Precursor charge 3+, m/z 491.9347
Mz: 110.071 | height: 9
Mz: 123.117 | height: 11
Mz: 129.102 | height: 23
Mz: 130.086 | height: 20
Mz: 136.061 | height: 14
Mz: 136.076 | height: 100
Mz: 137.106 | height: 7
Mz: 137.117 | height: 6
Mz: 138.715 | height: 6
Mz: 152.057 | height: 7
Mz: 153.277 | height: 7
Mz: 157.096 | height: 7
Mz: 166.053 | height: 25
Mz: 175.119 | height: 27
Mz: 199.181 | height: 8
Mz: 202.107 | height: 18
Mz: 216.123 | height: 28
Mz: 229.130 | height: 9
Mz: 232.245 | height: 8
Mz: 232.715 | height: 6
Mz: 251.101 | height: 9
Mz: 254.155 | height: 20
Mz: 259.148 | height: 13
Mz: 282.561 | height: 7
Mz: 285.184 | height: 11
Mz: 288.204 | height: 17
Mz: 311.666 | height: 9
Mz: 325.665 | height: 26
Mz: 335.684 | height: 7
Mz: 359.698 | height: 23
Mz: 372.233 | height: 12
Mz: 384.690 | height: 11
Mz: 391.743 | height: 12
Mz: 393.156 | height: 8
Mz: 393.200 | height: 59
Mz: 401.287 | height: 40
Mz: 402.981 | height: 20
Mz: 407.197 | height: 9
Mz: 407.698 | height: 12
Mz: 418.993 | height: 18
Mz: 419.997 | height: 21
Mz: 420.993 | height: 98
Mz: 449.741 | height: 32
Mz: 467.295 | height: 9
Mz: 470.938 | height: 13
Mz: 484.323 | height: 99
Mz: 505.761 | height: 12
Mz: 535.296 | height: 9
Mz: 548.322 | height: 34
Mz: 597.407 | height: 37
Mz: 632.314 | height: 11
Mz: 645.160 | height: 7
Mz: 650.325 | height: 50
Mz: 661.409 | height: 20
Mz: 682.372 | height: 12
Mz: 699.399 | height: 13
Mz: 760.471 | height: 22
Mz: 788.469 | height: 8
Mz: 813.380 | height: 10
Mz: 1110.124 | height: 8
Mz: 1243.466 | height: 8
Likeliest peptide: RSKYDYLM(ox)ILR
Confidence: 0.99
Alternative assignments: none found
Modifications: oxidation on M8 | Elemental formula: C66H108N18O18S | Monoisotopic mass: 1472.7810 Da | Mass error: +0.9 ppm | Intensity explained: 44% | Bonds covered: 8 of 10 | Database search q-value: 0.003 | Source protein: Terminal nucleotidyltransferase 5C (TENT5C, Q5VWP2) | Residues: 301-311 | Protein's organism: Homo sapiens | Precursor neutral mass: 1472.782 Da | Order not fixed by the main ion series: R1-K3
Fragment matches:
Mz: 110.071 | height: 9 | id: unknown
Mz: 123.117 | height: 11 | id: unknown
Mz: 129.102 | height: 23 | id: unknown
Mz: 130.086 | height: 20 | id: unknown
Mz: 136.061 | height: 14 | id: unknown
Mz: 136.076 | height: 100 | id: imm Y
Mz: 137.106 | height: 7 | id: unknown
Mz: 137.117 | height: 6 | id: unknown
Mz: 138.715 | height: 6 | id: unknown
Mz: 152.057 | height: 7 | id: unknown
Mz: 153.277 | height: 7 | id: unknown
Mz: 157.096 | height: 7 | id: unknown
Mz: 166.053 | height: 25 | id: unknown
Mz: 175.119 | height: 27 | id: y1
Mz: 199.181 | height: 8 | id: unknown
Mz: 202.107 | height: 18 | id: unknown
Mz: 216.123 | height: 28 | id: unknown
Mz: 229.130 | height: 9 | id: unknown
Mz: 232.245 | height: 8 | id: unknown
Mz: 232.715 | height: 6 | id: unknown
Mz: 251.101 | height: 9 | id: unknown
Mz: 254.155 | height: 20 | id: unknown
Mz: 259.148 | height: 13 | id: b4-H2O^2
Mz: 282.561 | height: 7 | id: unknown
Mz: 285.184 | height: 11 | id: unknown
Mz: 288.204 | height: 17 | id: y2
Mz: 311.666 | height: 9 | id: unknown
Mz: 325.665 | height: 26 | id: b5^2
Mz: 335.684 | height: 7 | id: unknown
Mz: 359.698 | height: 23 | id: unknown
Mz: 372.233 | height: 12 | id: b3
Mz: 384.690 | height: 11 | id: unknown
Mz: 391.743 | height: 12 | id: unknown
Mz: 393.156 | height: 8 | id: unknown
Mz: 393.200 | height: 59 | id: unknown
Mz: 401.287 | height: 40 | id: y3
Mz: 402.981 | height: 20 | id: unknown
Mz: 407.197 | height: 9 | id: b6^2
Mz: 407.698 | height: 12 | id: unknown
Mz: 418.993 | height: 18 | id: unknown
Mz: 419.997 | height: 21 | id: unknown
Mz: 420.993 | height: 98 | id: unknown
Mz: 449.741 | height: 32 | id: unknown
Mz: 467.295 | height: 9 | id: unknown
Mz: 470.938 | height: 13 | id: unknown
Mz: 484.323 | height: 99 | id: y4-CH4SO
Mz: 505.761 | height: 12 | id: unknown
Mz: 535.296 | height: 9 | id: b4
Mz: 548.322 | height: 34 | id: y4
Mz: 597.407 | height: 37 | id: y5-CH4SO
Mz: 632.314 | height: 11 | id: b5-H2O
Mz: 645.160 | height: 7 | id: unknown
Mz: 650.325 | height: 50 | id: b5
Mz: 661.409 | height: 20 | id: y5
Mz: 682.372 | height: 12 | id: unknown
Mz: 699.399 | height: 13 | id: unknown
Mz: 760.471 | height: 22 | id: y6-CH4SO
Mz: 788.469 | height: 8 | id: unknown
Mz: 813.380 | height: 10 | id: b6
Mz: 1110.124 | height: 8 | id: unknown
Mz: 1243.466 | height: 8 | id: unknown

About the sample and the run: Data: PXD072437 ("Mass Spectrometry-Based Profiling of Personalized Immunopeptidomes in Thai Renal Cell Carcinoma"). Derived from Homo sapiens. Immunopeptidomes of renal cell carcinoma tumours from 13 patients were profiled to find tumour-specific HLA class I ligands and neoantigens. Patient exome sequencing gave personalised protein databases. Peptides were identified by database search and de novo sequencing, and each tumour's peptides were fractionated and run as a fraction series. Conditions of this sample: material: kidney tumour tissue; clinical group: renal cell carcinoma; extract: HLA class I immunopeptides (W6/32 immunoprecipitation); fraction: 6. Digestion protocol: none (no protease). For these measurements the instrument was Q Exactive HF.